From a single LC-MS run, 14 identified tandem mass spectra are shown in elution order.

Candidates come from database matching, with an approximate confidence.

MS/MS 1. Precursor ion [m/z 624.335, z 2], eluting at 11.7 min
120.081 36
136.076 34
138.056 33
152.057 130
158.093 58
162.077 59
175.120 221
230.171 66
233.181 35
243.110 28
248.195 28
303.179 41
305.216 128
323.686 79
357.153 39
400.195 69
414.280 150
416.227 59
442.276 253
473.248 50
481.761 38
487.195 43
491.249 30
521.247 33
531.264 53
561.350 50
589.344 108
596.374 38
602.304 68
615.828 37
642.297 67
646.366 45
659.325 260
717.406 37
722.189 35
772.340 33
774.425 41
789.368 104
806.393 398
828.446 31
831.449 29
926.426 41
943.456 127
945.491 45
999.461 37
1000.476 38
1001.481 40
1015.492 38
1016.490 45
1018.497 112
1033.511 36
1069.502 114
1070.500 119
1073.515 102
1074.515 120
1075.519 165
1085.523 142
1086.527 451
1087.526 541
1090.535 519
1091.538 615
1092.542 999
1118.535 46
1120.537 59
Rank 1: (+304.21)-HFGAGGNQR
Match probability: 99%
Calculated mass: 1246.6492 Da
Explained intensity: 32%
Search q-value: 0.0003
Protein match: Vacuolar protein sorting-associated protein 35 (Vps35, Q9EQH3)
Residues whose order the peaks leave open: none
Assignments:
ion	m/z
y8	806.393
y7	659.325
b1	442.276
y1	175.120
a1	414.280
cleaved tag	305.216
b2	589.344
y8-17	789.368
y3-17	400.195
y6	602.304
y7-17	642.297
b6(2+)	416.227
y1-17	158.093
y5	531.264
a2	561.350
b7(2+)	473.248
b7	945.491
b3	646.366
b5	774.425
y2	303.179
int(GGNQ)	357.153
b4	717.406
immonium F	120.081
b6	831.449
int(GAGG)	243.110

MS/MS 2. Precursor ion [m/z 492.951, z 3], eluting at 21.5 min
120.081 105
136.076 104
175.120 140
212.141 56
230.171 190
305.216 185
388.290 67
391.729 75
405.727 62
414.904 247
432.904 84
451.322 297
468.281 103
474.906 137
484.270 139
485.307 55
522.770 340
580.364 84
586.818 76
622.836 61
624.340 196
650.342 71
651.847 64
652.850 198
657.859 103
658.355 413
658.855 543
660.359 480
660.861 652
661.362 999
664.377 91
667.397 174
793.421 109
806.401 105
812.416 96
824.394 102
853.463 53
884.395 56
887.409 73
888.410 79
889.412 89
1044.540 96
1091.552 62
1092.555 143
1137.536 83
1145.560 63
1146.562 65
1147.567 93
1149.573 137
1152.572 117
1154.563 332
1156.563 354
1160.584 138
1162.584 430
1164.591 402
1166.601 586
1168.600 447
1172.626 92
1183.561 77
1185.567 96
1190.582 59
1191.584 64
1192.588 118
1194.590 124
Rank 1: (+304.21)-YRGESEK(+304.21)
Match probability: 90%
Calculated mass: 1475.8229 Da
Explained intensity: 11%
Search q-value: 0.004
Residues whose order the peaks leave open: G3-E4
Assignments:
ion	m/z
y1	451.322
cleaved tag	305.216
y3	667.397
b4-17	793.421
immonium Y	136.076
b1	468.281
b3-17	664.377
y2	580.364
b4(2+)	405.727
y5	853.463

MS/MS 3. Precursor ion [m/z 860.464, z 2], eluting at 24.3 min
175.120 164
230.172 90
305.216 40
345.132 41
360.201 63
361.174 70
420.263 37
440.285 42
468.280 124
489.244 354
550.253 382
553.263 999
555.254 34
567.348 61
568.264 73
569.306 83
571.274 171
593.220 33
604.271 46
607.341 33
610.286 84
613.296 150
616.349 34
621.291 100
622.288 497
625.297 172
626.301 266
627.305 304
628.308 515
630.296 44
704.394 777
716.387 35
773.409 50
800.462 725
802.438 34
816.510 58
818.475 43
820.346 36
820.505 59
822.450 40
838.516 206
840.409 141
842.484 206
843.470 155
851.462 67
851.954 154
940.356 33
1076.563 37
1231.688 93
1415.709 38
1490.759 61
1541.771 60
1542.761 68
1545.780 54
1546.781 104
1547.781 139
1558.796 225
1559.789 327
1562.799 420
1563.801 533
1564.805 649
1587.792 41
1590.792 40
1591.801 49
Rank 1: (+304.21)-YK(+304.21)SEDEANR
Match probability: 90%
Calculated mass: 1718.9085 Da
Explained intensity: 12%
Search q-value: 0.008
Residues whose order the peaks leave open: S3-E4
Assignments:
ion	m/z
y4	489.244
y1	175.120
precursor-17(2+)	851.954
b1	468.280
b5	1231.688
precursor-18(2+)	851.462
y3	360.201
b8(2+)	773.409
y5	604.271
a1	440.285
cleaved tag	305.216
y7	820.346
b7(2+)	716.387
b5(2+)	616.349
b5-18(2+)	607.341

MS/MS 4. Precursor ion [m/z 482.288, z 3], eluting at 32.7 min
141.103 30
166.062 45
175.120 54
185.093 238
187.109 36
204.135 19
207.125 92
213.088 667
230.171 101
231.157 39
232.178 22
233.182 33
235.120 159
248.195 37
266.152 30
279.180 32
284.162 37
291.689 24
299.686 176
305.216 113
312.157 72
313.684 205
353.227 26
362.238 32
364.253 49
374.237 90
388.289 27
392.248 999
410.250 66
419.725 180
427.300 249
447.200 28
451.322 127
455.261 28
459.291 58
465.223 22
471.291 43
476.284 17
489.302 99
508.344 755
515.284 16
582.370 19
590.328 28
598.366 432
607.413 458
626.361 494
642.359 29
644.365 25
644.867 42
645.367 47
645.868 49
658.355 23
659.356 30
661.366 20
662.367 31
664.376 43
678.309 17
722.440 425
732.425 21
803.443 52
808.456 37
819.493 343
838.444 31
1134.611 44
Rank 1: (+304.21)-SPHPDVGK(+304.21)
Match probability: 99%
Calculated mass: 1443.8331 Da
Explained intensity: 77%
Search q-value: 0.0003
Protein match: Rap1 GTPase-activating protein 1 (Rap1gap, A2ALS5)
Residues whose order the peaks leave open: none
Assignments:
ion	m/z
b1	392.248
y2	508.344
int(PD)	213.088
b3	626.361
y3	607.413
a3	598.366
y4	722.440
y5	819.493
int(PD-28)	185.093
b3(2+)	313.684
b5(2+)	419.725
int(PH)	235.120
y1	451.322
cleaved tag	305.216
b2	489.302
int(PH-28)	207.125
int(PDV)	312.157
y5(2+)	410.250
a1	364.253
b2-18	471.291
b5	838.444
int(PHPD)	447.200
precursor-18(3+)	476.284

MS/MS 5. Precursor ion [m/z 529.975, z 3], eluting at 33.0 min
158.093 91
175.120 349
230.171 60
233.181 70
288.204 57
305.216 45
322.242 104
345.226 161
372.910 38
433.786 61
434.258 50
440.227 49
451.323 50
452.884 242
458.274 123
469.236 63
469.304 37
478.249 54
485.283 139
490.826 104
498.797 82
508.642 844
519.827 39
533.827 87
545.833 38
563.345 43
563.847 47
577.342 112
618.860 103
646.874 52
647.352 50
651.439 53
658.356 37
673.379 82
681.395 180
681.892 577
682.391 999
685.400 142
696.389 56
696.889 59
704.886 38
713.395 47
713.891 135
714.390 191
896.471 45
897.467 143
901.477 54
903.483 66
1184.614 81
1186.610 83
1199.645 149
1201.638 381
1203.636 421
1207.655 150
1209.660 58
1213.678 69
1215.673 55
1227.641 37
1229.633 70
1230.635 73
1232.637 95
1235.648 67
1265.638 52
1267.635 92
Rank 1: (+304.21)-EK(+304.21)AESM(+15.99)LR
Match probability: 90%
Calculated mass: 1586.8947 Da
Explained intensity: 23%
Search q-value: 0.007
Residues whose order the peaks leave open: none
Assignments:
ion	m/z
precursor-64(3+)	508.642
y1	175.120
y4-64	458.274
b5(2+)	577.342
y1-17	158.093
b4(2+)	533.827
b2(2+)	433.786
y2	288.204
b1	434.258
cleaved tag	305.216
y6-64	658.356
b3(2+)	469.304

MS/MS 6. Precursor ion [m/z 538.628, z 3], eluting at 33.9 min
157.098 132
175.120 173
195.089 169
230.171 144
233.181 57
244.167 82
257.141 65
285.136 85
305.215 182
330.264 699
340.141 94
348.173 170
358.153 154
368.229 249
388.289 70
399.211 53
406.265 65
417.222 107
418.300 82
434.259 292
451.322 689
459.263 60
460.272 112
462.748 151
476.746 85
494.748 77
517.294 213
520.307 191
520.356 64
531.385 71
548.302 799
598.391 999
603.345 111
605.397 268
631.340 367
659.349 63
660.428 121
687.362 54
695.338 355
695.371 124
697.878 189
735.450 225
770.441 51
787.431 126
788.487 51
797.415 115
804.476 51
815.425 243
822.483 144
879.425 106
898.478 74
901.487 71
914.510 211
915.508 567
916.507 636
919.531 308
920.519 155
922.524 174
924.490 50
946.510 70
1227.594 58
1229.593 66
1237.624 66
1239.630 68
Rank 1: (+304.21)-ENM(+15.99)PSHFK(+304.21)
Match probability: 99%
Calculated mass: 1612.8529 Da
Explained intensity: 47%
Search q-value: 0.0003
Protein match: Phosphatidylinositol 5-phosphate 4-kinase type-2 alpha (Pip4k2a, O70172)
Residues whose order the peaks leave open: none
Assignments:
ion	m/z
y2	598.391
b2	548.302
y1	451.322
b3-64	631.340
b3	695.338
y5	919.531
b1	434.259
y3(2+)	368.229
b5-64	815.425
y3	735.450
precursor-64(3+)	517.294
a2	520.307
cleaved tag	305.215
y4	822.483
y5(2+)	460.272
b5	879.425
a1	406.265
y4-18	804.476

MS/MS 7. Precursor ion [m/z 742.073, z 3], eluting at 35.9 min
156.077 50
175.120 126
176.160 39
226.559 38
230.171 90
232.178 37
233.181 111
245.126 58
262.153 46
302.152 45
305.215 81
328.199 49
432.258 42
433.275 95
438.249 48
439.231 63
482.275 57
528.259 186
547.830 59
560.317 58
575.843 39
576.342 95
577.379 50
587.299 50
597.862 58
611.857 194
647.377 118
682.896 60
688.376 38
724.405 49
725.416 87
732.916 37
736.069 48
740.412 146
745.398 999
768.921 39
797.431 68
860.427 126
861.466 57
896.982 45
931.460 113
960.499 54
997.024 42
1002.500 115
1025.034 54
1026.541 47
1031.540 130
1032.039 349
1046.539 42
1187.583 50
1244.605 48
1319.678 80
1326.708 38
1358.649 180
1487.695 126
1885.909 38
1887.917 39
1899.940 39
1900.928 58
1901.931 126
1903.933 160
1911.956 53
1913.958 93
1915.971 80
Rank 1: (+304.21)-K(+304.21)EGGGGGAAADGGAGAAVSR
Match probability: 99%
Calculated mass: 2223.1853 Da
Explained intensity: 53%
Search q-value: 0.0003
Protein match: Kinase suppressor of Ras 1 (Ksr1, Q61097)
Residues whose order the peaks leave open: A17-V18
Assignments:
ion	m/z
y9	745.398
b8(2+)	611.857
y18	1358.649
b11(2+)	740.412
y1	175.120
y10	860.427
y19	1487.695
b9(2+)	647.377
y12	1002.500
y11	931.460
b7(2+)	576.342
cleaved tag	305.215
b13(2+)	797.431
b10(2+)	682.896
b6(2+)	547.830
y6	560.317
y2-17	245.126
b15(2+)	861.466
y15	1187.583
precursor-18(3+)	736.069
y16	1244.605
y2	262.153
b16(2+)	896.982
y4	432.258
b12(2+)	768.921
y8	688.376

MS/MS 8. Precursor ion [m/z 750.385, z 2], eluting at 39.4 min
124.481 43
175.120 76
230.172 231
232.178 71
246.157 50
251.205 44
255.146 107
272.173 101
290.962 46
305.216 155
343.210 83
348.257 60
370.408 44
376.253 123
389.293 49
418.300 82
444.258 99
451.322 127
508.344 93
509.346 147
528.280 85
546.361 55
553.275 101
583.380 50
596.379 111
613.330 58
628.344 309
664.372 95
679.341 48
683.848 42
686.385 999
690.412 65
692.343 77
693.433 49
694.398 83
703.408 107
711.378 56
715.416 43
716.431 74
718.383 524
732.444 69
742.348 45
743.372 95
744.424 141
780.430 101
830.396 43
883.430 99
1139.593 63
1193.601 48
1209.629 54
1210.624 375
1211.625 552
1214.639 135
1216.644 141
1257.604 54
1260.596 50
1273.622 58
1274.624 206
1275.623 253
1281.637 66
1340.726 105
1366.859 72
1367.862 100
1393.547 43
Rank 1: (+304.21)-ALGM(+15.99)DM(+15.99)TTAPR
Match probability: 90%
Calculated mass: 1498.7444 Da
Explained intensity: 27%
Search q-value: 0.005
Protein match: Protein bassoon (Bsn, O88737)
Residues whose order the peaks leave open: L2-G3, M4-D5, M6-T7
Assignments:
ion	m/z
precursor-64(2+)	718.383
y6-64	628.344
cleaved tag	305.216
b5-64	744.424
b1	376.253
y2-17	255.146
y2	272.173
y4	444.258
y7-64	743.372
y5-17	528.280
y3	343.210
y6	692.343
y1	175.120
a1	348.257
b3	546.361

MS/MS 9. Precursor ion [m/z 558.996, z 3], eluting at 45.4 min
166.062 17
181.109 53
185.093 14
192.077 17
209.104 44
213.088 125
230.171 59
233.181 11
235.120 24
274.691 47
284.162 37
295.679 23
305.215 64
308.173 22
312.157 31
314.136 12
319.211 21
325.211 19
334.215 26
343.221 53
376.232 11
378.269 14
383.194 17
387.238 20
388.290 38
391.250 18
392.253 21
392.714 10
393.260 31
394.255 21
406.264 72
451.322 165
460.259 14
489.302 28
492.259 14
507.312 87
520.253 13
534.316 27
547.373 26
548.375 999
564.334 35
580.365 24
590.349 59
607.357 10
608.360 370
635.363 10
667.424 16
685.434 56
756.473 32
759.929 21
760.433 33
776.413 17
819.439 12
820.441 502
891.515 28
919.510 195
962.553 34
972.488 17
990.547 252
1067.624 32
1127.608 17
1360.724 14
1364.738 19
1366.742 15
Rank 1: (+304.21)-TTTPDVAHPK(+304.21)
Match probability: 99%
Calculated mass: 1673.9598 Da
Explained intensity: 85%
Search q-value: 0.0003
Protein match: Oxidation resistance protein 1 (Oxr1, Q4KMM3)
Residues whose order the peaks leave open: P4-D5
Assignments:
ion	m/z
y2	548.375
b5	820.441
b3	608.360
b7	990.547
b6	919.510
y1	451.322
int(PD)	213.088
b2	507.312
b1	406.264
cleaved tag	305.215
b3-18	590.349
y3	685.434
y3(2+)	343.221
int(AH-28)	181.109
y2(2+)	274.691
int(AH)	209.104
a7	962.553
y7	1067.624
y4	756.473
int(PDV)	312.157
a6	891.515
b2-18	489.302
y7(2+)	534.316
int(HP)	235.120
a3	580.365
int(VAH)	308.173
b8	1127.608
int(PDVA)	383.194
y3-18	667.424
int(PD-28)	185.093
a1	378.269
int(PDVAH)	520.253
int(TPD)	314.136
y9(2+)	635.363

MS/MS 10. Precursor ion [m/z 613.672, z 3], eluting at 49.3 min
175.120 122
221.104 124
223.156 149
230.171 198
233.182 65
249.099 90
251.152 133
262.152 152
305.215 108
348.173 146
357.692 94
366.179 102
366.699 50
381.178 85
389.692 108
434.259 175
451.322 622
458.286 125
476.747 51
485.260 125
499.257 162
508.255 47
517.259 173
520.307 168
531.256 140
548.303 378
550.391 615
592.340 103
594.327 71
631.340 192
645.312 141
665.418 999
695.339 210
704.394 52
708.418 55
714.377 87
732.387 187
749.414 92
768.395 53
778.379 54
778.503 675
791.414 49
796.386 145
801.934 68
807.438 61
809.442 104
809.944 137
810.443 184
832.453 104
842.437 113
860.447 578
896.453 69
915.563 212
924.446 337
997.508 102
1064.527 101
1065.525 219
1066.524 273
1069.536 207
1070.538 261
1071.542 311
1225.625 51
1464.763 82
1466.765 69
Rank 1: (+304.21)-ENM(+15.99)TQHLDVK(+304.21)
Match probability: 99%
Calculated mass: 1837.9853 Da
Explained intensity: 60%
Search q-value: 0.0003
Protein match: Calcium-transporting ATPase (Atp2b4, E9Q828)
Residues whose order the peaks leave open: none
Assignments:
ion	m/z
y3	665.418
y4	778.503
y1	451.322
y2	550.391
b5-64	860.447
b2	548.303
b5	924.446
y5	915.563
b3	695.339
b3-64	631.340
b4-64	732.387
b1	434.259
a2	520.307
int(HL-28)	223.156
b4	796.386
b8(2+)	645.312
b6(2+)	531.256
int(HL)	251.152
y5(2+)	458.286
cleaved tag	305.215
precursor-64(3+)	592.340
int(HLD)	366.179
b6-64	997.508
a5	896.453
b4-18	778.379
a4	768.395
b8-64	1225.625

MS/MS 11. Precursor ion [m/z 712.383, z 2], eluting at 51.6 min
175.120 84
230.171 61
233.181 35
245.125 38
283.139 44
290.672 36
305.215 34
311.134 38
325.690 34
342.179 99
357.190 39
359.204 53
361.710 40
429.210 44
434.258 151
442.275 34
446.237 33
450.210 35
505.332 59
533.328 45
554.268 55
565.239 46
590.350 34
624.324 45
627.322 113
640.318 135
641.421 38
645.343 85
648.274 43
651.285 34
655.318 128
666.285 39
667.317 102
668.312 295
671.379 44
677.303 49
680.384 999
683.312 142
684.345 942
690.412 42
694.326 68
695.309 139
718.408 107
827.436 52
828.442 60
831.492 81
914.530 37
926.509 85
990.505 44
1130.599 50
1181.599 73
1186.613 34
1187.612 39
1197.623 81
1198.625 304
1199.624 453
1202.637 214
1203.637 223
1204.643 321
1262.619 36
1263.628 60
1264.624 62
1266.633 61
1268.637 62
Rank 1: (+304.21)-EVGGALM(+15.99)SPSR
Match probability: 90%
Calculated mass: 1422.7462 Da
Explained intensity: 29%
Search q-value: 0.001
Protein match: C2 calcium-dependent domain-containing protein 4C (C2cd4c, Q5HZI2)
Residues whose order the peaks leave open: G4-A5, P9-S10
Assignments:
ion	m/z
precursor-64(2+)	680.384
b1	434.258
b5	718.408
y3-17	342.179
y10-64	926.509
y1	175.120
b6	831.492
a2	505.332
y3	359.204
y9-64	827.436
b2	533.328
y4-17	429.210
y10	990.505
a5	690.412
y2-17	245.125
b7-64	914.530
b3	590.350
cleaved tag	305.215
y4	446.237

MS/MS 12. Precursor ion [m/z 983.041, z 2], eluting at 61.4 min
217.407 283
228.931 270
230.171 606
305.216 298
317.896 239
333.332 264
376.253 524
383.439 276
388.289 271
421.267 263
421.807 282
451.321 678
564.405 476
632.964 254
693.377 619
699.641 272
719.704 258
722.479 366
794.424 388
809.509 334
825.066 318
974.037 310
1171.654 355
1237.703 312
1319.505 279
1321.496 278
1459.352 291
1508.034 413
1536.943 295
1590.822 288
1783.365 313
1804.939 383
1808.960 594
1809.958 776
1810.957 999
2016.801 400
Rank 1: (+304.21)-ATSETSSSTSASLK(+304.21)
Match probability: 99%
Calculated mass: 1964.0559 Da
Explained intensity: 31%
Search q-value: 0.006
Protein match: Integrator complex subunit 12 (Ints12, Q9D168)
Residues whose order the peaks leave open: T2-E4, S6-T9, A11-S12
Assignments:
ion	m/z
y1	451.321
b4	693.377
b1	376.253
y2	564.405
b5	794.424
y4	722.479
y9	1171.654
y5	809.509
precursor-18(2+)	974.037
cleaved tag	305.216

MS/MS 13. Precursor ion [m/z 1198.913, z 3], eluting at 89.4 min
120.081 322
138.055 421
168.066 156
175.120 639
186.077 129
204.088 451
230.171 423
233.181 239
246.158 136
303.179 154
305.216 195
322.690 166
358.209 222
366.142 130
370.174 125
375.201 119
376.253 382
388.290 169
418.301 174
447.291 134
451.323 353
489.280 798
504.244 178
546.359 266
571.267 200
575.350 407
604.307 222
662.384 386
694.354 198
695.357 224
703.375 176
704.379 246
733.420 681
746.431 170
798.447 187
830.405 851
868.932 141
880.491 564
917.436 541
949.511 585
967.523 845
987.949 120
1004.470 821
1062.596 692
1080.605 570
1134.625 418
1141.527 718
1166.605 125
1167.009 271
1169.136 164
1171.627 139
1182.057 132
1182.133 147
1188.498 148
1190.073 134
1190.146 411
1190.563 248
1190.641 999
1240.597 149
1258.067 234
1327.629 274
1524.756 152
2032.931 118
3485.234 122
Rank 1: (+304.21)-AAQSAFSIPSAGGGGGPYGSQDSVHSSPEDSVGAR
Match probability: 99%
Calculated mass: 3593.6943 Da
Explained intensity: 58%
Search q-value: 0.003
Protein match: E3 ubiquitin-protein ligase ZNRF2 (Znrf2, Q71FD5)
Residues whose order the peaks leave open: P9-G16, P17-D22, P28-E29, S31-V32
Assignments:
ion	m/z
y8	830.405
b7	967.523
y10	1004.470
y5	489.280
y11	1141.527
b8-18	1062.596
b5	733.420
y1	175.120
b7-18	949.511
b8	1080.605
b6	880.491
y9	917.436
b3	575.350
b4	662.384
b1	376.253
immonium F	120.081
y13	1327.629
y27(2+)	1258.067
y6	604.307
y11(2+)	571.267
cleaved tag	305.216
y3	303.179
y12	1240.597
y2	246.158
b2	447.291
int(PSAGG)	370.174
y19(2+)	987.949

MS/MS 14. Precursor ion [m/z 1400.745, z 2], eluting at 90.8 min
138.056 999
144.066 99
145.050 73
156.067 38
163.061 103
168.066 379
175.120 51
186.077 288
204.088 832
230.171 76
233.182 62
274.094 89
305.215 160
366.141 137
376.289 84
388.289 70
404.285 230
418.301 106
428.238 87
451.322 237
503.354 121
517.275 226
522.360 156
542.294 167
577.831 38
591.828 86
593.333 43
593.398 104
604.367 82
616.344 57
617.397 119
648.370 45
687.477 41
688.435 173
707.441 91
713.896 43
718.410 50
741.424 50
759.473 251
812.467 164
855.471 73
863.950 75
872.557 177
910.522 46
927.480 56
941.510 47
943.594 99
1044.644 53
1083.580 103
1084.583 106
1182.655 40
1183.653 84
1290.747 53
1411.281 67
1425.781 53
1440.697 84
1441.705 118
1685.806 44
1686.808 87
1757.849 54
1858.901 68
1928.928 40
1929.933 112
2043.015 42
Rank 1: (+304.21)-VVNAAIATASSAPGESEEPVVPSASR
Match probability: 99%
Calculated mass: 2799.4575 Da
Explained intensity: 29%
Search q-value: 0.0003
Protein match: Spectrin beta chain (Sptbn2, Q68FG2)
Residues whose order the peaks leave open: S10-A12, P13-E17, P19-V20, P22-S25
Assignments:
ion	m/z
b5	759.473
b1	404.285
y5	517.275
b6	872.557
b4	688.435
y8	812.467
cleaved tag	305.215
b2	503.354
b3	617.397
y14 isotope	1441.705
b7	943.594
y17 isotope	1686.808
a1	376.289
y14	1440.697
y6	616.344
b8	1044.644
y1	175.120
y9	941.510
y17	1685.806
y20	1928.928

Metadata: The sample was obtained from Mus musculus. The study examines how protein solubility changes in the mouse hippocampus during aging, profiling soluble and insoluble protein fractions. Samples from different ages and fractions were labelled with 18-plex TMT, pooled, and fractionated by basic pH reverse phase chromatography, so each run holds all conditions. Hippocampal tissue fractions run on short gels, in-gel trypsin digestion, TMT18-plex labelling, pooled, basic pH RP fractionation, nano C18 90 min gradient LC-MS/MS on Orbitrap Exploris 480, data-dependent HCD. Conditions of this sample: run type: fraction series; material: hippocampus; fraction: 40. Proteolytic enzyme: trypsin. Instrument and fragmentation method: Orbitrap Exploris 480, HCD.